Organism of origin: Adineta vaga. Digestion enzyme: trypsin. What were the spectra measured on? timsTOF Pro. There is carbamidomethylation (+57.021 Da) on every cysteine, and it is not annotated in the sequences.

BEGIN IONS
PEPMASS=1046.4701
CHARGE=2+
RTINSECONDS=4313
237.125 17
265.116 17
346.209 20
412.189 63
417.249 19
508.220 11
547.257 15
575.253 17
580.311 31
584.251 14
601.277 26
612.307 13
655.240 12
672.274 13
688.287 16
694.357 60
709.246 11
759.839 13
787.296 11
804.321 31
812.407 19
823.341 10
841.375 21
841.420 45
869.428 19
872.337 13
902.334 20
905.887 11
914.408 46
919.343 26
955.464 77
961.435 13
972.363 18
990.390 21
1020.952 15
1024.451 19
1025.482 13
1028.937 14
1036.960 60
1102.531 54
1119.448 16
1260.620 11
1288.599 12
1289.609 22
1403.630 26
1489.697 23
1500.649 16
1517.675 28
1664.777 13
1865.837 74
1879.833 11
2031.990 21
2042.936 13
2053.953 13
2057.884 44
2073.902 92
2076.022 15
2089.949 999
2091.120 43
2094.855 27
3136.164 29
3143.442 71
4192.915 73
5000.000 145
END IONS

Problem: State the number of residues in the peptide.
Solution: 17 residues in total.

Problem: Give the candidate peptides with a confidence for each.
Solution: TYFYNDDAFNFNYAQAK
Chance of being right: 0.90

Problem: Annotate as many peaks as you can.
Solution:
346.21 y3
417.25 y4
580.31 y5
694.36 y6
841.42 y7
955.46 y8
1102.53 y9
1288.60 y11
1403.63 y12
1517.68 y13
914.41 y15^2
265.12 b2
412.19 b3
575.25 b4
804.32 b6
919.34 b7
990.39 b8
1500.65 y13-NH3
905.89 y15-NH3^2
672.27 b5-NH3
787.30 b6-NH3
902.33 b7-NH3
972.36 b8-H2O
1119.45 b9-H2O
237.13 a2
547.26 a4